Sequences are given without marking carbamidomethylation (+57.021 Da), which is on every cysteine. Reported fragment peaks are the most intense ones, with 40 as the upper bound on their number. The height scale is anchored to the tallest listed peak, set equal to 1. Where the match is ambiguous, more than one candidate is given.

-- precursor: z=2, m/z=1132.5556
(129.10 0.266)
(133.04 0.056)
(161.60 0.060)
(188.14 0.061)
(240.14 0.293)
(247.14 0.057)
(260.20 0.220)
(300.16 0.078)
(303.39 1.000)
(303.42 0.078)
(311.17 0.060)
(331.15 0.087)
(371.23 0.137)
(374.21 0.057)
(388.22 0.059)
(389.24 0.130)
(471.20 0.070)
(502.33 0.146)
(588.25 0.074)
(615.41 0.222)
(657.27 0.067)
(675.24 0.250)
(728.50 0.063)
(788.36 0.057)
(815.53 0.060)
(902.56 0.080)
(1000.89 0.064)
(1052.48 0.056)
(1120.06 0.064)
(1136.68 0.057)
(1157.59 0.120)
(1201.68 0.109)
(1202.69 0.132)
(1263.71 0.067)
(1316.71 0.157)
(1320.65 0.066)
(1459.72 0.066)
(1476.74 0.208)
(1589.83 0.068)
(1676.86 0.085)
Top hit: GELGCASICN[+0.9840]GGGGASSILIEKL (0.98)
Chemical formula: C93H158N26O35S2
Theoretical neutral mass: 2263.0824 Da
Precursor mass error: +6.3 ppm
Matched intensity: 42%
Backbone bonds with an ion: 13 of 22
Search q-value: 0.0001
Taxon: Drosophila melanogaster
Precursor neutral mass: 2263.097 Da
Assignments: Imm-C(cam) 133.04, y2 260.20, b3 300.16, int(LGC) 331.15, y3-H2O 371.23, y3 389.24, y4 502.33, b6 588.25, y5 615.41, b7-H2O 657.27, y6 728.50, b8 788.36, y7 815.53, y8 902.56, y13 1201.68, y14 1316.71, y15-NH3 1459.72, y15 1476.74, y16 1589.83, y17 1676.86

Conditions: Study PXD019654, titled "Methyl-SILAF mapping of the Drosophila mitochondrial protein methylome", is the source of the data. This sample is of Drosophila melanogaster origin. The protease here was trypsin. MS2 fragmentation method: HCD.